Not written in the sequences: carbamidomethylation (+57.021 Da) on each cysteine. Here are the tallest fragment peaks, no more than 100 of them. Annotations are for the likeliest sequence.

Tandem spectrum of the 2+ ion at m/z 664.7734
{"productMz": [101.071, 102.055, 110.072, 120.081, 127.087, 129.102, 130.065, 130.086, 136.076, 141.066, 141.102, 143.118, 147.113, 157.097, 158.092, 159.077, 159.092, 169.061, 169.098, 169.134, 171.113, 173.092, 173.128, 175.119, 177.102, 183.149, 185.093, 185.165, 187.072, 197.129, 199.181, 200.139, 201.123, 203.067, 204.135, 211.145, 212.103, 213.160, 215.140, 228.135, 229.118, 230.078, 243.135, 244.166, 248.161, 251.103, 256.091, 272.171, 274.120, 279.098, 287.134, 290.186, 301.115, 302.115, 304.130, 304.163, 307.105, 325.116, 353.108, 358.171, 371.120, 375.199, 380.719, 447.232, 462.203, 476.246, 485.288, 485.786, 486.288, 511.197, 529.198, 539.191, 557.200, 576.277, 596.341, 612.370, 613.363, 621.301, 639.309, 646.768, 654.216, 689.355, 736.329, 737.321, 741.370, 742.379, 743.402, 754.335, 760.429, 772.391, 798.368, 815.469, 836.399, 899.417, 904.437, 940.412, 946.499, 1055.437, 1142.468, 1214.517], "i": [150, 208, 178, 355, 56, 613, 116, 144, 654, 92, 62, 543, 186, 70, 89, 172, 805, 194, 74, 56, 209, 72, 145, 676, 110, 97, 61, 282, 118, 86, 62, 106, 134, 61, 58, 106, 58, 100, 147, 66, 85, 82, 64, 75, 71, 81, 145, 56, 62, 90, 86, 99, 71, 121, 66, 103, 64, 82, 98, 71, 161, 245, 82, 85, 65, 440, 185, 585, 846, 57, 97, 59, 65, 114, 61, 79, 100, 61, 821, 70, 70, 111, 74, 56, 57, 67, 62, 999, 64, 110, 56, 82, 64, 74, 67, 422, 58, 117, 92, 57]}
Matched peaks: a1 = 102.055, Imm-Y = 136.076, y1-NH3 = 158.092, a2 = 159.077, Imm-W = 159.092, b2-H2O = 169.061, internal TA = 173.092, y1 = 175.119, b2 = 187.072, internal SD = 203.067, internal DY-CO = 251.103, b3-H2O = 256.091, internal DW-CO = 274.120, internal DY = 279.098, y2-NH3 = 287.134, internal DW = 302.115, y2 = 304.163, y3-NH3 = 358.171, b4-H2O = 371.120, y3 = 375.199, y7-NH3++ = 462.203, y4 = 476.246, b5-H2O = 557.200, y5-H2O = 621.301, y5 = 639.309, y6-H2O = 736.329, y6-NH3 = 737.321, y6 = 754.335, y7 = 940.412, y8 = 1055.437, y9 = 1142.468
What it could be:
1. EGSDWDYTAER | confident, 99%
Mods: none
Monoisotopic mass: 1327.5317 Da
Precursor error: +0.4 ppm
Protein match: Uncharacterized protein (PTTT1_LOCUS23525, A0A8J9X434)
Position in protein: 181-191
Organism: Phaeodactylum tricornutum
Observed mass: 1327.532 Da
Stretches of unproven order: E1-G2

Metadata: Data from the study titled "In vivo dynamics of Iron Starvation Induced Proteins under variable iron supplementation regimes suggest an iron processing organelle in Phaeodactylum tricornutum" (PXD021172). The sample was sourced from Phaeodactylum tricornutum. The sample: material: cells. The protein sample was treated with trypsin for digestion. These spectra were measured on Q Exactive Plus.